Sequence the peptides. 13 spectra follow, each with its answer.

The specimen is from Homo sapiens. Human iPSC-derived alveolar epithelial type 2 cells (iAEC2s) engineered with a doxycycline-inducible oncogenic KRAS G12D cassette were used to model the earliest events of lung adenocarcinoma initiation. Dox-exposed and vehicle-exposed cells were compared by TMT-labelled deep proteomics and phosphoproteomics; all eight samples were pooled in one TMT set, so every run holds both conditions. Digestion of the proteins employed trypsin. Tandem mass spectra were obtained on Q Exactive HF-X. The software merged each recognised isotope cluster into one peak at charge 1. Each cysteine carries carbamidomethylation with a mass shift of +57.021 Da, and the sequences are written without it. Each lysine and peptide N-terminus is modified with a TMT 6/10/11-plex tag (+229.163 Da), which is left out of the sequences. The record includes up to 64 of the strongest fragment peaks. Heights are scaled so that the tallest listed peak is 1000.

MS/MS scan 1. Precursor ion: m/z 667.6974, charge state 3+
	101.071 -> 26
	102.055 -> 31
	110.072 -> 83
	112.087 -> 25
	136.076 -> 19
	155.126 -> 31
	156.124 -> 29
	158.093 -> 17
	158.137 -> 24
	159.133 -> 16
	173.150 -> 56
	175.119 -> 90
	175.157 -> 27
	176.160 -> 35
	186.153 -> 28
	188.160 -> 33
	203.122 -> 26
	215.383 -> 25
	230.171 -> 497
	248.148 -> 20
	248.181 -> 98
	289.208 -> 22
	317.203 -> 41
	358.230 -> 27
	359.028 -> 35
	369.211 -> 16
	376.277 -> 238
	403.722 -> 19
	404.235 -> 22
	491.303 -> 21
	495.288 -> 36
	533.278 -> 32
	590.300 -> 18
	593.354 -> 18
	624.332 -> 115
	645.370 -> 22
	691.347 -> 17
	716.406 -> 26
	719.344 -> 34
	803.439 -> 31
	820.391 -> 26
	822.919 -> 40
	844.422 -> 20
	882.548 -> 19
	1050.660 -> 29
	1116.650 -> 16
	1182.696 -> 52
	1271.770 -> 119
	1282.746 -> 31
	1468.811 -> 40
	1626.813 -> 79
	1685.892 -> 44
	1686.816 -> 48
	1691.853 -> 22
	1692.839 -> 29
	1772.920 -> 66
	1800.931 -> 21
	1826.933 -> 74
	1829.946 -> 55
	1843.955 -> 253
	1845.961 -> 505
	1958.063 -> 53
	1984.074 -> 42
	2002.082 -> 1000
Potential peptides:
- SSEGETMTKTDK [probable]
Modifications: only the fixed ones | Formula: C75[13C]12H148N17[15N]3O30S | Calculated mass: 2000.0705 Da | Order not shown by the fragments: T8-T10
Annotation: y1 at 376.277 | y2 at 491.303 | y5 at 1050.660 | y7 at 1282.746 | y9 at 1468.811 | b1 at 317.203 | b2 at 404.235 | b3 at 533.278 | b4 at 590.300 | b5 at 719.344 | b6 at 820.391 | a1 at 289.208 | a5 at 691.347 | imm. E at 102.055 | whole tag at 230.171

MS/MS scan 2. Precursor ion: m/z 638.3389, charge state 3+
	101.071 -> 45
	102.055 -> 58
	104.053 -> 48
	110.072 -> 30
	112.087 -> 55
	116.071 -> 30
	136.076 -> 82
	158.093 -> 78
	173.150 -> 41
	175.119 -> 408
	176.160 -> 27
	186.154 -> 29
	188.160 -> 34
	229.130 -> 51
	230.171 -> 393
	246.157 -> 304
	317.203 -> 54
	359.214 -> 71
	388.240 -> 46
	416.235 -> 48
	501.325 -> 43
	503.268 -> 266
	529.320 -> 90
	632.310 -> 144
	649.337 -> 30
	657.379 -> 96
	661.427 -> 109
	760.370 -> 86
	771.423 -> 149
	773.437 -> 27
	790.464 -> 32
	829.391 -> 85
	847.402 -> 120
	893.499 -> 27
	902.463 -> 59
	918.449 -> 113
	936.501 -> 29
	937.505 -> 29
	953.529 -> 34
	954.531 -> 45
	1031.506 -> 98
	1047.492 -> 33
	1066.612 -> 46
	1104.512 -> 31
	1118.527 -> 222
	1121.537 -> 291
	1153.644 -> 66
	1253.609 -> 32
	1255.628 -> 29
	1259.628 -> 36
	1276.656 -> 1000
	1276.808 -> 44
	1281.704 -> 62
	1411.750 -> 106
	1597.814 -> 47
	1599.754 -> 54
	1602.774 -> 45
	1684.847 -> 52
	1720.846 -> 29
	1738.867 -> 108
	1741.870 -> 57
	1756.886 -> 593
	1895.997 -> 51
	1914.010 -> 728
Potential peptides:
- SADEQSIYEKER [confident]
Modifications: only the fixed ones | Formula: C76[13C]8H135N19[15N]2O29 | Calculated mass: 1911.9944 Da | Order not shown by the fragments: K10-E11
Annotation: y1 at 175.119 | y3 at 661.427 | y4 at 790.464 | y5 at 953.529 | y6 at 1066.612 | y7 at 1153.644 | y8 at 1281.704 | b1 at 317.203 | b2 at 388.240 | b3 at 503.268 | b4 at 632.310 | b5 at 760.370 | b6 at 847.402 | y1-NH3 at 158.093 | y4-NH3 at 773.437 | y5-NH3 at 936.501 | b6-H2O at 829.391 | imm. Q at 101.071 | imm. E at 102.055 | imm. R-NH3 at 112.087 | imm. Y at 136.076 | whole tag at 230.171 | y5-NH3 13C at 937.505

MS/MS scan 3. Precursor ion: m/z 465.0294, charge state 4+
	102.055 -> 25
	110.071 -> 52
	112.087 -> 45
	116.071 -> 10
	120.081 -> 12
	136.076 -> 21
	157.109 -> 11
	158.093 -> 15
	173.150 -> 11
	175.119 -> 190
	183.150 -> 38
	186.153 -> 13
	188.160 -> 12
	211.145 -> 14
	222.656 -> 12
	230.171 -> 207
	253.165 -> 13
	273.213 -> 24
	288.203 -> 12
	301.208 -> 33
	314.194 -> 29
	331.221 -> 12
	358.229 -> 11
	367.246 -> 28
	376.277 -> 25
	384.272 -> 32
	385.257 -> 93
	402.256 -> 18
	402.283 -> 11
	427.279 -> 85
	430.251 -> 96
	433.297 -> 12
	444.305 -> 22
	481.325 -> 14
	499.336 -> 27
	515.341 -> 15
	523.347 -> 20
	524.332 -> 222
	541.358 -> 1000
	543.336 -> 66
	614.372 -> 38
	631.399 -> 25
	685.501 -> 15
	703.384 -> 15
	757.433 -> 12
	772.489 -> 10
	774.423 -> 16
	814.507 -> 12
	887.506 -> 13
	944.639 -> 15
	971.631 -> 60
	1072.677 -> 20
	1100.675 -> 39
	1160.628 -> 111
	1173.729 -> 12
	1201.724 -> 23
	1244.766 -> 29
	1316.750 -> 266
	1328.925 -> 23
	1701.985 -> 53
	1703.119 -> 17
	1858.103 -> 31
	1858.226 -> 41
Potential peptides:
- AELAKETDPLRR [confident]
Modifications: only the fixed ones | Formula: C75[13C]8H143N21[15N]2O24 | Calculated mass: 1856.0885 Da | Order not shown by the fragments: none
Annotation: y1 at 175.119 | y2 at 331.221 | y3 at 444.305 | y3²⁺ at 222.656 | y4 at 541.358 | y6 at 757.433 | b1 at 301.208 | b2 at 430.251 | b3 at 543.336 | b4 at 614.372 | b5 at 971.631 | b6 at 1100.675 | b7 at 1201.724 | b8 at 1316.750 | y1-H2O at 157.109 | y1-NH3 at 158.093 | y2-NH3 at 314.194 | y3-NH3 at 427.279 | y4-H2O at 523.347 | y4-NH3 at 524.332 | a1 at 273.213 | a2 at 402.256 | a3 at 515.341 | a6 at 1072.677 | a7 at 1173.729 | int. PL-CO at 183.150 | int. PL at 211.145 | int. PLR at 367.246 | int. KETD at 703.384 | imm. E at 102.055 | imm. R-NH3 at 112.087 | whole tag at 230.171

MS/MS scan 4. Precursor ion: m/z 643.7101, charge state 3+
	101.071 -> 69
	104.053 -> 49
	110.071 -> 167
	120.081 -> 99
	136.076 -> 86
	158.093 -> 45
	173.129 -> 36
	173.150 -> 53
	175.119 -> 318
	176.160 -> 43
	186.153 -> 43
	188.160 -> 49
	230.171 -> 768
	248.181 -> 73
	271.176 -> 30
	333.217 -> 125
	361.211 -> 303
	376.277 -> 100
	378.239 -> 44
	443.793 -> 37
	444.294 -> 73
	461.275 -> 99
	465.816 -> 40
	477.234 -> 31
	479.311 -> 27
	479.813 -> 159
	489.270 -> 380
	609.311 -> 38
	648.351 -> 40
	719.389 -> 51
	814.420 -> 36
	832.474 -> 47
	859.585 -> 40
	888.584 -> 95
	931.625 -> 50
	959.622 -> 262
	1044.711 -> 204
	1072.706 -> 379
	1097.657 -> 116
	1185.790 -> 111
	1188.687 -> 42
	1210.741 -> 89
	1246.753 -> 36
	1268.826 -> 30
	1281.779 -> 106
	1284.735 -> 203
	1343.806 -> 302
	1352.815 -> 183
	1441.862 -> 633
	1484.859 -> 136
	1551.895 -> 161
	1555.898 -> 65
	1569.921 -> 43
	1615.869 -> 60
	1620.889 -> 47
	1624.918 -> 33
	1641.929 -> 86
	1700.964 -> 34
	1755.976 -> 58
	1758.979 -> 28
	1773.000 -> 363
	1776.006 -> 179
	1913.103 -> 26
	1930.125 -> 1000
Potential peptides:
- MQPPGKLAAMASIR [confident]
Modifications: only the fixed ones | Formula: C79[13C]8H151N21[15N]2O21S2 | Calculated mass: 1928.1105 Da | Order not shown by the fragments: G5-K6, M10-S12
Annotation: y1 at 175.119 | y6 at 648.351 | y7 at 719.389 | y8 at 832.474 | y10 at 1246.753 | y11 at 1343.806 | b1 at 361.211 | b2 at 489.270 | b6 at 1097.657 | b7 at 1210.741 | b8 at 1281.779 | b9 at 1352.815 | b12 at 1641.929 | y1-NH3 at 158.093 | y2-NH3 at 271.176 | y13-NH3 at 1551.895 | a1 at 333.217 | a2 at 461.275 | imm. Q at 101.071 | imm. M at 104.053 | whole tag at 230.171

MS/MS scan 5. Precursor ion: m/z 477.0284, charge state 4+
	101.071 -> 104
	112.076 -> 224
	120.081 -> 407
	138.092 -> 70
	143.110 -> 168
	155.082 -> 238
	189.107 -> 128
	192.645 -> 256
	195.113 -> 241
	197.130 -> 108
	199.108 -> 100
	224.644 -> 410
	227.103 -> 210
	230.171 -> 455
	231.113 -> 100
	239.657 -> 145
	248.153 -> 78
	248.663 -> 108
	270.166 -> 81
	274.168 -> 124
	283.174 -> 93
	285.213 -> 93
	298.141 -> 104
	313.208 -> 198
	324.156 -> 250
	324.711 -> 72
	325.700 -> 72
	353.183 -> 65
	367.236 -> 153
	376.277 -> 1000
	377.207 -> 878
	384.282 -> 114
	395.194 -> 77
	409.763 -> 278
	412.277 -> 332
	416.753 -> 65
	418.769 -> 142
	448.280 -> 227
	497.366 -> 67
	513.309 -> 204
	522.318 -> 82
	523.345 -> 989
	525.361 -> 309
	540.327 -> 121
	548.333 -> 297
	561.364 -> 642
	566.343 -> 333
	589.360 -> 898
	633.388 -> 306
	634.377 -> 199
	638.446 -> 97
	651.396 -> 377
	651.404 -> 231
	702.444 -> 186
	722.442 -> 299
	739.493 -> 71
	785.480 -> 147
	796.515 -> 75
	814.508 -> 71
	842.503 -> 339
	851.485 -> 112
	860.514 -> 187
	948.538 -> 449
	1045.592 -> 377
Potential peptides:
- M(ox)VIITGPPEAQFK [confident]
Modifications: oxidation on M1 | Formula: C82[13C]8H147N17[15N]2O23S | Calculated mass: 1904.0847 Da | Order not shown by the fragments: V2-I3, T5-G6
Annotation: y1 at 376.277 | y2 at 523.345 | y3 at 651.404 | y4 at 722.442 | y5 at 851.485 | y6 at 948.538 | y7 at 1045.592 | b1 at 377.207 | b3 at 589.360 | b4 at 702.444 | b6 at 860.514 | y3-NH3 at 634.377 | b2-CH4SO at 412.277 | b3-CH4SO at 525.361 | b4-CH4SO at 638.446 | b5-CH4SO at 739.493 | b5-H2O at 785.480 | b6-CH4SO at 796.515 | b6-H2O at 842.503 | a2 at 448.280 | a3 at 561.364 | int. GP at 155.082 | int. PP at 195.113 | int. PE-CO at 199.108 | int. PE at 227.103 | int. PEA at 298.141 | int. PPE at 324.156 | int. TGPP at 353.183 | int. PPEA at 395.194 | imm. Q at 101.071 | imm. F at 120.081 | whole tag at 230.171

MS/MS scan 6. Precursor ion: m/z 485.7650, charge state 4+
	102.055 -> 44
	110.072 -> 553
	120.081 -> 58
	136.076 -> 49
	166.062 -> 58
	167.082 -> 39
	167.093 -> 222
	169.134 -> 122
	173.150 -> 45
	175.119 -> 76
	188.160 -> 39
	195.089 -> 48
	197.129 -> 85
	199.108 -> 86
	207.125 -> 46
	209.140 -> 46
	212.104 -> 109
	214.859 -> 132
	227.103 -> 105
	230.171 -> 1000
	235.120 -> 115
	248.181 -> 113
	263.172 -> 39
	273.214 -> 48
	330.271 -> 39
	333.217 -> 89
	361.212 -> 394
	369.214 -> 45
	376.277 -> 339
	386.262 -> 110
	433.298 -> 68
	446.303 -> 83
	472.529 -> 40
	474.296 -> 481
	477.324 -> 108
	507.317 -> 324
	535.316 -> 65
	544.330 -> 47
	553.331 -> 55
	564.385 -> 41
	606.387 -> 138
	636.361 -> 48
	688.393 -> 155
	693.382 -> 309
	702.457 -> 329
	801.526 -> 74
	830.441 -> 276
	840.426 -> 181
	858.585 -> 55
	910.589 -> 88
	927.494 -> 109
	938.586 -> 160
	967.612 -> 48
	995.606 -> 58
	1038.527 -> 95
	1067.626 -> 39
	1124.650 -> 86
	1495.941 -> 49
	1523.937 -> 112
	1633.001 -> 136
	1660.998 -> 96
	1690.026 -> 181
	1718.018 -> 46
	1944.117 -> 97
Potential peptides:
- MIVDPVEPHGEMK [confident]
Modifications: only the fixed ones | Formula: C80[13C]8H144N18[15N]2O24S2 | Calculated mass: 1939.0313 Da | Order not shown by the fragments: V3-D4, P5-E7
Annotation: y1 at 376.277 | y2 at 507.317 | y3 at 636.361 | y4 at 693.382 | y5 at 830.441 | y6 at 927.494 | b1 at 361.212 | b2 at 474.296 | b4 at 688.393 | y7-H2O at 1038.527 | a1 at 333.217 | a2 at 446.303 | imm. E at 102.055 | imm. H at 110.072 | whole tag at 230.171

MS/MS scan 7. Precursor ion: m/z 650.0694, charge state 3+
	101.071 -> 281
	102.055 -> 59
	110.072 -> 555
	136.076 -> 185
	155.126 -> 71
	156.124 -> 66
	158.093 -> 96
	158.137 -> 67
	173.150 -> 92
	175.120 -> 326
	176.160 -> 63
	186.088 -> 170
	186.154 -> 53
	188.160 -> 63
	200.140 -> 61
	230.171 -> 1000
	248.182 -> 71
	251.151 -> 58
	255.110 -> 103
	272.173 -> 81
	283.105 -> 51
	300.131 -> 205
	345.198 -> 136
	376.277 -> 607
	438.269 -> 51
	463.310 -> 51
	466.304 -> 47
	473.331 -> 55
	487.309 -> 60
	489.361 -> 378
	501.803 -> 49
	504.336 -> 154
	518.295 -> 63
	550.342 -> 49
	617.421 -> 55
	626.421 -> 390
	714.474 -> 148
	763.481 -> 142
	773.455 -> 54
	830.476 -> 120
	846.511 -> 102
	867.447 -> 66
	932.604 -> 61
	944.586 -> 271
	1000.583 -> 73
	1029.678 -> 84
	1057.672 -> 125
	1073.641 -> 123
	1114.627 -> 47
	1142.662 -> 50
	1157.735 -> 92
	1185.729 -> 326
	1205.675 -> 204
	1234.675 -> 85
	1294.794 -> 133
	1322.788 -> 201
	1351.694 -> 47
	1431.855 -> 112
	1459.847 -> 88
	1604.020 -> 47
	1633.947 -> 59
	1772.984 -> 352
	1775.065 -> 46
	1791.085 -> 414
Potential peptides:
- DLKEIQHHLK [confident]
Modifications: only the fixed ones | Formula: C80[13C]12H153N20[15N]3O22 | Calculated mass: 1947.1874 Da | Order not shown by the fragments: L2-E4
Annotation: y1 at 376.277 | y2 at 489.361 | y3 at 626.421 | y4 at 763.481 | y9 at 1604.020 | b1 at 345.198 | b4 at 944.586 | b5 at 1057.672 | b6 at 1185.729 | b7 at 1322.788 | b8 at 1459.847 | a5 at 1029.678 | a6 at 1157.735 | a7 at 1294.794 | a8 at 1431.855 | imm. Q at 101.071 | imm. E at 102.055 | imm. H at 110.072 | whole tag at 230.171

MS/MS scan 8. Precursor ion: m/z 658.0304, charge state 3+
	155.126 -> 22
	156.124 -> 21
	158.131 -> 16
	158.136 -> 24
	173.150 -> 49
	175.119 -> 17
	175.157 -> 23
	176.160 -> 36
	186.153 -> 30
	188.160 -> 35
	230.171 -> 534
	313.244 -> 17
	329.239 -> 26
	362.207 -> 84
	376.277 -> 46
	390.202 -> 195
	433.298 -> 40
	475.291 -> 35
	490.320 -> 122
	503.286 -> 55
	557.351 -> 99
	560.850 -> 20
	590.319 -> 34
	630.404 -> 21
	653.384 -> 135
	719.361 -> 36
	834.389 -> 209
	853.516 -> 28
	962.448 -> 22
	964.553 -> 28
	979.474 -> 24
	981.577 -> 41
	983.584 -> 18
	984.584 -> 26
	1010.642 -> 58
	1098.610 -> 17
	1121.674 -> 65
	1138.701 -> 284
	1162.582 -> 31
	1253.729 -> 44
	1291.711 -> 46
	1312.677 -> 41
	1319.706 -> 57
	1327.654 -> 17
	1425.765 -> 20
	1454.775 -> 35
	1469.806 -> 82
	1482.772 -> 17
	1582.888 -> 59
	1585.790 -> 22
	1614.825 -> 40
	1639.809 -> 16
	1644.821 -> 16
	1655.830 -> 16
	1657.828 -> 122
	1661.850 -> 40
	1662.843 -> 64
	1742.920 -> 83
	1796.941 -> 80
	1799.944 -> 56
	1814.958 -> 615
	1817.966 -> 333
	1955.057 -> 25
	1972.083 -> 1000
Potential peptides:
- CISEDQKYGGK [confident]
Modifications: only the fixed ones | Formula: C77[13C]12H145N18[15N]3O26S | Calculated mass: 1971.0704 Da | Order not shown by the fragments: none
Annotation: y1 at 376.277 | y2 at 433.298 | y3 at 490.320 | y4 at 653.384 | y5 at 1010.642 | y6 at 1138.701 | y7 at 1253.729 | y9 at 1469.806 | y10 at 1582.888 | b1 at 390.202 | b2 at 503.286 | b3 at 590.319 | b4 at 719.361 | b5 at 834.389 | b6 at 962.448 | b7 at 1319.706 | b8 at 1482.772 | y6-NH3 at 1121.674 | a1 at 362.207 | a2 at 475.291 | a7 at 1291.711 | a8 at 1454.775 | precursor at 1972.083 | whole tag at 230.171

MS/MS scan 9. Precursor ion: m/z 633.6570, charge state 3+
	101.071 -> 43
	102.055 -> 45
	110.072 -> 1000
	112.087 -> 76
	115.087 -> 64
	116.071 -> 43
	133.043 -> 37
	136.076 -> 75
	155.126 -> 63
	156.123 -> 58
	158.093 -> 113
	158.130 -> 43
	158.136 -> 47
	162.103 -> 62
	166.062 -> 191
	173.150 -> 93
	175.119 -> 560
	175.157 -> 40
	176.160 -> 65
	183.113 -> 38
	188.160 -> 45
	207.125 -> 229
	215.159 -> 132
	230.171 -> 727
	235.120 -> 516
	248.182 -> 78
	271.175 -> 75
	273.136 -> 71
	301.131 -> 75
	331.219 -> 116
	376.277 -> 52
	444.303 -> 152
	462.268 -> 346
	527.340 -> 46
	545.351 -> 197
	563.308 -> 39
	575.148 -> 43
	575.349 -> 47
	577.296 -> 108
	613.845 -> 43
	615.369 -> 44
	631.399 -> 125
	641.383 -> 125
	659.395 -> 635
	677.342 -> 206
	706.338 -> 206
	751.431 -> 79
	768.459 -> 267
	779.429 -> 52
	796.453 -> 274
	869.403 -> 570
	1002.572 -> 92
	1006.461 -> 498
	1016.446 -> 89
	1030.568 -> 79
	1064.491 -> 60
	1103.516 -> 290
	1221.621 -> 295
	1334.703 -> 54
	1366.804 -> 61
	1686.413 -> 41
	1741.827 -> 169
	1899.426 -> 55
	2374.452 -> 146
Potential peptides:
- TLTNHPHYEDSSLR [confident]
Modifications: only the fixed ones | Formula: C79[13C]4H128N23[15N]O27 | Calculated mass: 1897.9485 Da | Order not shown by the fragments: S11-L13
Annotation: y1 at 175.119 | y4 at 462.268 | y5 at 577.296 | y6 at 706.338 | y7 at 869.403 | y8 at 1006.461 | y9 at 1103.516 | b1 at 331.219 | b2 at 444.303 | b3 at 545.351 | b4 at 659.395 | b5 at 796.453 | b7 at 1030.568 | y1-NH3 at 158.093 | y2-NH3 at 271.175 | b3-H2O at 527.340 | b4-H2O at 641.383 | b5-NH3 at 779.429 | a4 at 631.399 | a5 at 768.459 | a7 at 1002.572 | int. HP-CO at 207.125 | int. HP at 235.120 | int. HY-CO at 273.136 | int. HY at 301.131 | imm. E at 102.055 | imm. H at 110.072 | imm. R-NH3 at 112.087 | imm. Y at 136.076 | whole tag at 230.171

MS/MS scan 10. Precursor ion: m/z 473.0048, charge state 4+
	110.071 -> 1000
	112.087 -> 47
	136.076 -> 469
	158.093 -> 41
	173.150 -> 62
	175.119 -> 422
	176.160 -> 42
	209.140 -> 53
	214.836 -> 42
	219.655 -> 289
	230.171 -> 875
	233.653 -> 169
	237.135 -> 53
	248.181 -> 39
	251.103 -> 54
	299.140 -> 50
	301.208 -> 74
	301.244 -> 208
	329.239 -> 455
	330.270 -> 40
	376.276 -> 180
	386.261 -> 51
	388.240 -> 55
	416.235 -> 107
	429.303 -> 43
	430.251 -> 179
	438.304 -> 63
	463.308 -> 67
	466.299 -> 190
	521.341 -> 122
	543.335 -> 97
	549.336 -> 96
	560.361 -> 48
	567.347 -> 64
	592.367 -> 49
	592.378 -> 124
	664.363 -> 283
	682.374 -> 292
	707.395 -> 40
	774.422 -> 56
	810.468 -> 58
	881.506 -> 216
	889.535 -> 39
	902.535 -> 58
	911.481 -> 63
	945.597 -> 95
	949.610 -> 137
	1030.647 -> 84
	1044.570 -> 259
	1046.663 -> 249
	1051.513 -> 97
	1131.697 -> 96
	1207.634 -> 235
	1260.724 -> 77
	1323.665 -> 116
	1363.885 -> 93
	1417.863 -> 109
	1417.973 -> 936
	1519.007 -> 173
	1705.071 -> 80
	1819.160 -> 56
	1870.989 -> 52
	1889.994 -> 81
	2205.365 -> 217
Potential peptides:
- VHTDYYAKYDR [confident]
Modifications: only the fixed ones | Formula: C81[13C]8H131N19[15N]2O24 | Calculated mass: 1887.9885 Da | Order not shown by the fragments: K8-D10
Annotation: y1 at 175.119 | y4 at 810.468 | y5 at 881.506 | y6 at 1044.570 | y7 at 1207.634 | b1 at 329.239 | b2 at 466.299 | b2²⁺ at 233.653 | b3 at 567.347 | b4 at 682.374 | y1-NH3 at 158.093 | b3-H2O at 549.336 | b4-H2O at 664.363 | a1 at 301.244 | a2 at 438.304 | int. AK at 429.303 | int. YAK at 592.367 | int. AKYD at 707.395 | imm. H at 110.071 | imm. R-NH3 at 112.087 | imm. Y at 136.076 | whole tag at 230.171

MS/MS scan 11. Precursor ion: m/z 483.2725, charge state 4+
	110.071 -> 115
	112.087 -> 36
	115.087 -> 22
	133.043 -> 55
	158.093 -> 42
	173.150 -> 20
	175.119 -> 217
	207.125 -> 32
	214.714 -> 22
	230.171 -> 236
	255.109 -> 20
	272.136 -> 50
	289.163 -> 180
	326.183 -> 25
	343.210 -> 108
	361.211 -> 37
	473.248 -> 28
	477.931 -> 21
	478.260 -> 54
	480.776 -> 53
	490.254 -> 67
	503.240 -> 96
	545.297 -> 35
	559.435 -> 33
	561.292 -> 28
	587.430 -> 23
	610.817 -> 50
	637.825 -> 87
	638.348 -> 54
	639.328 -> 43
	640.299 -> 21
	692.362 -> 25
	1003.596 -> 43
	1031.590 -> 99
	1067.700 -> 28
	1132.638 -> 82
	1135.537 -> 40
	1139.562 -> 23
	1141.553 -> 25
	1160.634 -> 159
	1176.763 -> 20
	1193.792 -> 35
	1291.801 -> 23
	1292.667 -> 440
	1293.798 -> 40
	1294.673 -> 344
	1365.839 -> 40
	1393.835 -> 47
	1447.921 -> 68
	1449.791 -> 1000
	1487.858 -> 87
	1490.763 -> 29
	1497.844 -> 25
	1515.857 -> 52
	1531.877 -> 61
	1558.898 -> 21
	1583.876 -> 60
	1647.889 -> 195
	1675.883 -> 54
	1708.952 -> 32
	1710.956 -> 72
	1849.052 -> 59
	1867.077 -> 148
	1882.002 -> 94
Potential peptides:
- KIIRDHGDM(ox)TNR [probable]
Modifications: oxidation on M9 | Formula: C75[13C]8H142N24[15N]2O24S | Calculated mass: 1929.0620 Da | Order not shown by the fragments: I2-D8, M9-T10
Annotation: y1 at 175.119 | y2 at 289.163 | b1 at 587.430 | b8 at 1393.835 | y1-NH3 at 158.093 | y2-NH3 at 272.136 | y4-CH4SO at 473.248 | b5-NH3 at 1067.700 | a1 at 559.435 | a8 at 1365.839 | imm. H at 110.071 | imm. R-NH3 at 112.087 | whole tag at 230.171

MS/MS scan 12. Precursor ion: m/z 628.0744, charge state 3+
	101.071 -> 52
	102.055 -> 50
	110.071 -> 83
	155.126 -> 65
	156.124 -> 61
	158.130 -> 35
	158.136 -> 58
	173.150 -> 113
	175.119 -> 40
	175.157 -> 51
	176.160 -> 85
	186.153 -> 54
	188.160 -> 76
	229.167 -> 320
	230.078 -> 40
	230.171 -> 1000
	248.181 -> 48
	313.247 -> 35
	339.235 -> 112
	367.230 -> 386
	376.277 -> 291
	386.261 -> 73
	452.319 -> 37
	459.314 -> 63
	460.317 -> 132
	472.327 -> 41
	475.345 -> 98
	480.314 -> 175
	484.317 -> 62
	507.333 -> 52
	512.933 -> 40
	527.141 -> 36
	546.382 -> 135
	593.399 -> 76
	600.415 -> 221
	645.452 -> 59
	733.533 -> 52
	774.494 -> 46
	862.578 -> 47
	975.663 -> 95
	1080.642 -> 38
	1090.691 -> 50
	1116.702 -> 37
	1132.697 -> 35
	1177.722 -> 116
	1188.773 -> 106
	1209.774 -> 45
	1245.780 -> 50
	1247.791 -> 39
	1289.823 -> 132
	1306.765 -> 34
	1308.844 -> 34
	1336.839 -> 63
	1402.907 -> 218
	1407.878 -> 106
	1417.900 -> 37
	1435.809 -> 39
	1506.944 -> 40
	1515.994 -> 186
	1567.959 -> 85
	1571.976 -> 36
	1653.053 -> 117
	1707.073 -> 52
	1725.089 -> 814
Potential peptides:
- HILTGKEVAVK [confident]
Modifications: only the fixed ones | Formula: C78[13C]12H155N18[15N]3O21 | Calculated mass: 1881.2020 Da | Order not shown by the fragments: G5-K6
Annotation: y1 at 376.277 | y2 at 475.345 | y3 at 546.382 | y4 at 645.452 | y5 at 774.494 | y7 at 1188.773 | y8 at 1289.823 | y9 at 1402.907 | y10 at 1515.994 | b1 at 367.230 | b2 at 480.314 | b3 at 593.399 | b8 at 1336.839 | b9 at 1407.878 | b10 at 1506.944 | a1 at 339.235 | a2 at 452.319 | a8 at 1308.844 | imm. E at 102.055 | imm. H at 110.071 | whole tag at 230.171

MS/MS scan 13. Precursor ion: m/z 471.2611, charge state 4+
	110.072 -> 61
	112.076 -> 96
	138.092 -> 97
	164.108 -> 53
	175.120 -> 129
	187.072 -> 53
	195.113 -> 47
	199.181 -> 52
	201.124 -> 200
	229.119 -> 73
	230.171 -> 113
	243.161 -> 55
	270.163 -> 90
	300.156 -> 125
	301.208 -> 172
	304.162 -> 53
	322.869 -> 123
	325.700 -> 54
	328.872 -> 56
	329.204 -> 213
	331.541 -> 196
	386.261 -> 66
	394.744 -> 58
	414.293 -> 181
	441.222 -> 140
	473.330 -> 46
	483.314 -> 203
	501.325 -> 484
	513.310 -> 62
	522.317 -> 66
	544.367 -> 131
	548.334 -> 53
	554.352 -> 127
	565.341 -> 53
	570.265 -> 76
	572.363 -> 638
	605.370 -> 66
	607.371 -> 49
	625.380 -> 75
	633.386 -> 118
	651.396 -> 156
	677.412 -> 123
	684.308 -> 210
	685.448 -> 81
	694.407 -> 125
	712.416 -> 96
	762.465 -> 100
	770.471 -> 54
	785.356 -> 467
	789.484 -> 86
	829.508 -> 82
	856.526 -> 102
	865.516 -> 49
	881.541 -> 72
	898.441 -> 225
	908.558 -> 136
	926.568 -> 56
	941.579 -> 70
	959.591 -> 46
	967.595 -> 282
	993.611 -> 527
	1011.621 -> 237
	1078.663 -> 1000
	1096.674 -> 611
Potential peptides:
- ALSAIADLLTNEHER [confident]
Modifications: only the fixed ones | Formula: C78[13C]4H137N22[15N]O27 | Calculated mass: 1881.0159 Da | Order not shown by the fragments: A6-L8
Annotation: y1 at 175.120 | y2 at 304.162 | y3 at 441.222 | y4 at 570.265 | y5 at 684.308 | y6 at 785.356 | y7 at 898.441 | b1 at 301.208 | b2 at 414.293 | b3 at 501.325 | b4 at 572.363 | b5 at 685.448 | b3-H2O at 483.314 | b4-H2O at 554.352 | a3 at 473.330 | a4 at 544.367 | int. IAD at 300.156 | imm. H at 110.072 | whole tag at 230.171